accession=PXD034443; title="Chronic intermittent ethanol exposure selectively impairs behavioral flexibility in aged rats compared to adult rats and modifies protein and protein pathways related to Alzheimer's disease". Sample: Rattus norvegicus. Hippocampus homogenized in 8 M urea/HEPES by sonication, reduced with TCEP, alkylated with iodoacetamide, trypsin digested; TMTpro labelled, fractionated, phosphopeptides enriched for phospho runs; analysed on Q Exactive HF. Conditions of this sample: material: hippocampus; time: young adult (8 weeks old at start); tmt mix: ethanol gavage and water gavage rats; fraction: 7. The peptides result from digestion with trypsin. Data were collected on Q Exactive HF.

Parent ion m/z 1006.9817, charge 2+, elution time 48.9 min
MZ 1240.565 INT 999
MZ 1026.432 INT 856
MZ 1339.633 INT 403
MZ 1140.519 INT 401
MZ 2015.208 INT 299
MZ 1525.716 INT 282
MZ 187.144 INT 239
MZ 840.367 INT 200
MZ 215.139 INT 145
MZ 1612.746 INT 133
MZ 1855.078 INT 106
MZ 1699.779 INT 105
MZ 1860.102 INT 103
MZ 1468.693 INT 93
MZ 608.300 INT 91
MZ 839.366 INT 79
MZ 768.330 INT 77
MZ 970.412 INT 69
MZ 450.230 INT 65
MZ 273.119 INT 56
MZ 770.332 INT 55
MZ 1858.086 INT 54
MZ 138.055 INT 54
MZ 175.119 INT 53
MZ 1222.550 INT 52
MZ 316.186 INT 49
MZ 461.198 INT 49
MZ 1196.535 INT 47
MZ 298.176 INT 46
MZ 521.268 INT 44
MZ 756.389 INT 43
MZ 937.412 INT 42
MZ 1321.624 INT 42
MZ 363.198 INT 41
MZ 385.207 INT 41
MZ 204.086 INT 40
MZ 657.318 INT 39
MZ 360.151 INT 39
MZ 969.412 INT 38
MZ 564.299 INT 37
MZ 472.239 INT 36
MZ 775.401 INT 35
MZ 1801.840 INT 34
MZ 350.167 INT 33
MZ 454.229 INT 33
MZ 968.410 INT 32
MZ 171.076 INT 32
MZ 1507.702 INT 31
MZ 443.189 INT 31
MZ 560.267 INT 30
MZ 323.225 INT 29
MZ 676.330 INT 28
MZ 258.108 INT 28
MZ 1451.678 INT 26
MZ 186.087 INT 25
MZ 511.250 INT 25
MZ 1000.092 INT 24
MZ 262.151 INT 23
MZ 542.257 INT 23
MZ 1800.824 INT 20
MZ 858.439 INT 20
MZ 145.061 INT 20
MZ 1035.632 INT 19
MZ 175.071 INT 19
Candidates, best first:
* TLTSSGQVTLGEAC(+57.02)SASTSR: 99%
Formula: C79H137N25O34S | Precursor error: +0.4 ppm | Explained intensity: 19% | Cleavages seen: 11 of 19 | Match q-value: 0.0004 | From protein: Kinesin-like protein KIF21A (Kif21a, D3ZCG2) | Order not shown by the fragments: T1-L2, S4-G11
Ions assigned: 175.119 (y1), 187.144 (a2), 215.139 (b2), 262.151 (y2), 298.176 (b3-H2O), 316.186 (b3), 363.198 (y3), 385.207 (b4-H2O), 450.230 (y4), 472.239 (b5-H2O), 521.268 (y5), 608.300 (y6), 657.318 (b7-H2O), 756.389 (b8-H2O), 768.330 (y7), 839.366 (y8), 968.410 (y9), 969.412 (y9 iso1)